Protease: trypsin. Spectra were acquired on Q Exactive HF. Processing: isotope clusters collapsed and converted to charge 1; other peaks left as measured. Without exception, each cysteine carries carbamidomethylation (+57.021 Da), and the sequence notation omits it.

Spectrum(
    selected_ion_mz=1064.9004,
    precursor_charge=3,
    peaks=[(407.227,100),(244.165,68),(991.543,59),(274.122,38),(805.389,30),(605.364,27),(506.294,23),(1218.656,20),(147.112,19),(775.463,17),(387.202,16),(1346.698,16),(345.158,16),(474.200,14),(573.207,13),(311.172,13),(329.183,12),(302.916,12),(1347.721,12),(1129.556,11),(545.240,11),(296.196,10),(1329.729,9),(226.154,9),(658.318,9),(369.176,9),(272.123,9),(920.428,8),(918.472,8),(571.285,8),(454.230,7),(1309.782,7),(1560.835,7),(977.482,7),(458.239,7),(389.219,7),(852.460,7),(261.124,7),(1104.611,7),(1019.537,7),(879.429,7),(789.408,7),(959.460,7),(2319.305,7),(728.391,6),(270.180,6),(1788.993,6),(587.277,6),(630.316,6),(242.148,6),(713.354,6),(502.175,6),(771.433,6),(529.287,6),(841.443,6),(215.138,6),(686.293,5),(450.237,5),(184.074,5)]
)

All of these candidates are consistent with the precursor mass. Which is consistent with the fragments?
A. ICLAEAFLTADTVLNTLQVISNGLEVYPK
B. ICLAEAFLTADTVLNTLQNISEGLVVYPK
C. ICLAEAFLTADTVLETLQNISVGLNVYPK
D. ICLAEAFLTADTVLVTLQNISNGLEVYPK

B, that is, ICLAEAFLTADTVLNTLQNISEGLVVYPK. b and y ion matches: 14 for A, 18 for B, 12 for C and 12 for D.

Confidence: high, 99%
Peak assignments: 407.227 -> y3 | 244.165 -> y2 | 991.543 -> y9 | 274.122 -> b2 | 805.389 -> b7 | 605.364 -> y5 | 506.294 -> y4 | 1218.656 -> y11 | 147.112 -> y1 | 775.463 -> y7 | 387.202 -> b3 | 345.158 -> int. CLA | 474.200 -> int. CLAE | 311.172 -> int. LNT-H2O | 329.183 -> int. LNT | 226.154 -> y2-H2O | 658.318 -> b6 | 272.123 -> int. AEA | 918.472 -> b8 | 1560.835 -> y14 | 458.239 -> b4 | 389.219 -> y3-H2O | 261.124 -> int. YP | 1104.611 -> y10 | 1019.537 -> b9 | 270.180 -> int. GLV | 587.277 -> b5 | 242.148 -> int. LQ | 215.138 -> int. LT